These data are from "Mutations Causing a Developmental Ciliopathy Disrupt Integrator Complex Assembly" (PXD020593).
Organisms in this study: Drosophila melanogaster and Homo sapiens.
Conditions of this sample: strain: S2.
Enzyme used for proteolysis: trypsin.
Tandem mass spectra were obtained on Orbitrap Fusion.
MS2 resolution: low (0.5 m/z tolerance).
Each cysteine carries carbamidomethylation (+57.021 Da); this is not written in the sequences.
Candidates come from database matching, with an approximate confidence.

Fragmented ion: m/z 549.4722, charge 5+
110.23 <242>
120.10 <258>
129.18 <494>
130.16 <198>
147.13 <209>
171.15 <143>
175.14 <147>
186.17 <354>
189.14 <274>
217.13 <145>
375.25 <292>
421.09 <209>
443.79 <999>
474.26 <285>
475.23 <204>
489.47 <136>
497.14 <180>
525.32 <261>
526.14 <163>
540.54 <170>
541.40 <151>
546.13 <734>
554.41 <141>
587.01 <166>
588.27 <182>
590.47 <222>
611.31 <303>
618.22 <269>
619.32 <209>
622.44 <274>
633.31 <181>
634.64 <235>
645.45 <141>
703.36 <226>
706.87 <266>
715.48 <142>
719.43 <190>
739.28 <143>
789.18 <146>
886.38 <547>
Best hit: QEQRPWQESHAELEQQQHVISR, 90%
Mods: none
Molecular formula: C116H179N39O39
Calculated monoisotopic mass: 2742.3222 Da
Explained intensity: 23%
Backbone bonds with an ion: 6 of 21
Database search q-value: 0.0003
Order taken from the database: Q1-H10, A11-Q16, I20-S21
Peak annotations:
110.23 imm(H)
175.14 y1+
375.25 y3+
474.26 y4+
546.13 parent-H2O^5
611.31 y5+
719.43 y12++
739.28 y6+